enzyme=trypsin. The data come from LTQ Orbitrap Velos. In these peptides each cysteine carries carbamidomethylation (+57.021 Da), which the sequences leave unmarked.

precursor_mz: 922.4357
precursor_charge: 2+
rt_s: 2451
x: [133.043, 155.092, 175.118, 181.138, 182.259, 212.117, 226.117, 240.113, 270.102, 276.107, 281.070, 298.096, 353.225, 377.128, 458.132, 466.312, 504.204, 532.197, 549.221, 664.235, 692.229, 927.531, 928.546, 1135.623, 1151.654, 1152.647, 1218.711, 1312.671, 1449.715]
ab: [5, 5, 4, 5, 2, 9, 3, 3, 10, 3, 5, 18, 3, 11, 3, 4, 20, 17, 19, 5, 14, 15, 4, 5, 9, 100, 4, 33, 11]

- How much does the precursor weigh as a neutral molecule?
  Neutral mass = 2 × (m/z − 1.00728) = 1842.857 Da.

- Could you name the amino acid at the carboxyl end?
  Arginine, i.e. R.

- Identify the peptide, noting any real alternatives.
  FSCHCPQGYQLLATR[Label:13C(6)]
Confidence: 99%

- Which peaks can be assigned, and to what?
  181.14 (y1), 353.23 (y3), 466.31 (y4), 927.53 (y8), 1152.65 (y10), 1312.67 (y11), 1449.72 (y12), 532.20 (b4), 692.23 (b5), 1135.62 (y10-NH3), 377.13 (b3-H2O), 504.20 (a4), 664.24 (a5), 226.12 (int(PQ)), 270.10 (int(CH-CO)), 298.10 (int(CH)), 133.04 (immonium C(cam))